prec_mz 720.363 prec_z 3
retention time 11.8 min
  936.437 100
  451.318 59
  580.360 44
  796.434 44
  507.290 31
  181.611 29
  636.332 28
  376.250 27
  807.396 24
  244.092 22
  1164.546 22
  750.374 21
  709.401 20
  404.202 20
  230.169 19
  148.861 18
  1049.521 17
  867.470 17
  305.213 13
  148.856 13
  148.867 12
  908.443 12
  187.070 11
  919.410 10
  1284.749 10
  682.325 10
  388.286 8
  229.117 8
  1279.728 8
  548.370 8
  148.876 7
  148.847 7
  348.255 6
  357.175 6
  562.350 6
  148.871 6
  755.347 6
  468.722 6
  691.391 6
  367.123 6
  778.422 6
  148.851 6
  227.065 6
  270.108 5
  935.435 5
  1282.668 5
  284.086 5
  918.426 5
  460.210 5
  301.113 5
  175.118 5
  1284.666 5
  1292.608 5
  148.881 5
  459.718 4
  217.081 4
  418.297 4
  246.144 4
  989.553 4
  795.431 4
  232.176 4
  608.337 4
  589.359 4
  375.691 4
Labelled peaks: y1 +K[TMTpro] (451.318); y2 +E (580.360); y3 +E (709.401); y4 +S (796.434); y5 +A (867.470); b1 +[TMTpro]-A (376.250); b2 +M (507.290); b3 +E (636.332); b4 +N (750.374); b5 +G (807.396); b6 +E (936.437); b7 +I (1049.521); b8 +D (1164.546); b9 +Q (1292.608); y2-H2O (562.350); y3-H2O (691.391); y4-H2O (778.422); b6-H2O (918.426); b6-NH3 (919.410); a1 (348.255); a3 (608.337); a6 (908.443); int. GE (187.070); int. SE (217.081); int. ID (229.117); int. EN (244.092); int. ENG (301.113); int. IDQ (357.175); tag ion (305.213)
Call: [TMTpro]-AMENGEIDQASEEK[TMTpro] (99%)
Chemical formula: C77[13C]14H149N19[15N]4O34S
Calculated mass: 2158.0709 Da
Cleavages seen: 13 of 13
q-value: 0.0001
Protein: Oxysterol-binding protein-related protein 1 (OSBPL1A, Q9BXW6)
Position in protein: 880-893
Taxon: Homo sapiens
Precursor neutral mass: 2158.067 Da

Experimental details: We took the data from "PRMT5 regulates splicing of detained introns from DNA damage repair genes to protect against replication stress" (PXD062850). The sample derives from Homo sapiens. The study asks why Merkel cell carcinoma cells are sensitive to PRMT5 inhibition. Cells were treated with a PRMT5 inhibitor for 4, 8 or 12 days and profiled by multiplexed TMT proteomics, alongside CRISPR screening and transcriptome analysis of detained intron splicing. Digestion of the proteins employed trypsin. Acquisition: HCD on Orbitrap Eclipse.